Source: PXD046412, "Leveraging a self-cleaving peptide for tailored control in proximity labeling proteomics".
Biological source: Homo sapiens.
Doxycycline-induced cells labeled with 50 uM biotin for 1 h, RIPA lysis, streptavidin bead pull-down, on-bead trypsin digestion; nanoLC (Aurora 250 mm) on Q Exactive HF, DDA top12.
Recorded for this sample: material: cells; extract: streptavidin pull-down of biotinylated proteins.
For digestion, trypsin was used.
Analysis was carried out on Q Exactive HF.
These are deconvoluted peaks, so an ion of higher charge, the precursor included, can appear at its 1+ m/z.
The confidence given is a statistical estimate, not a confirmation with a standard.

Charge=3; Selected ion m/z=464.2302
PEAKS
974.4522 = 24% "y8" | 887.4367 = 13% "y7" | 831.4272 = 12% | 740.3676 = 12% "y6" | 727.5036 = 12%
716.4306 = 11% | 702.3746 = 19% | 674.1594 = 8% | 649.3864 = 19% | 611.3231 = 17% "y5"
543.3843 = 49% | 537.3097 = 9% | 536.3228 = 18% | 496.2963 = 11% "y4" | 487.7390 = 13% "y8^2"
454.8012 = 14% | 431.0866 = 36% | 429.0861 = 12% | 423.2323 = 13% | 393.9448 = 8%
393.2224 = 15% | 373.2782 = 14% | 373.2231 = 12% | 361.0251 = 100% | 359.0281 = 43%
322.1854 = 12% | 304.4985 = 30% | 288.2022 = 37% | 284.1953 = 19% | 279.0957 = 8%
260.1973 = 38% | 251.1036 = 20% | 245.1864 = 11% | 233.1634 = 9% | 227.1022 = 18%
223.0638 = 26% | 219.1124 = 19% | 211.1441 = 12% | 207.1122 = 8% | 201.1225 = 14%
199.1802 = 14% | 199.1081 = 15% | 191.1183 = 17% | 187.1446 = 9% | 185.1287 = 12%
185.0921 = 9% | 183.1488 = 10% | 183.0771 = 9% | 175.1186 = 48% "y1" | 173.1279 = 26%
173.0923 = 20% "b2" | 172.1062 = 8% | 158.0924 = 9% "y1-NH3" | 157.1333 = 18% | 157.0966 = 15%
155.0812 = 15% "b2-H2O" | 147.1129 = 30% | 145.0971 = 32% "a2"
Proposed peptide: TAFPSFEDALHR, secure
Modifications: none | Elemental formula: C63H91N17O19 | Calculated monoisotopic mass: 1389.6677 Da | Error: +0.8 ppm | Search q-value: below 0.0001 | Taxon: Homo sapiens | Neutral mass: 1389.669 Da | Residues whose order the peaks leave open: T1-A2, F3-P4, A9-H11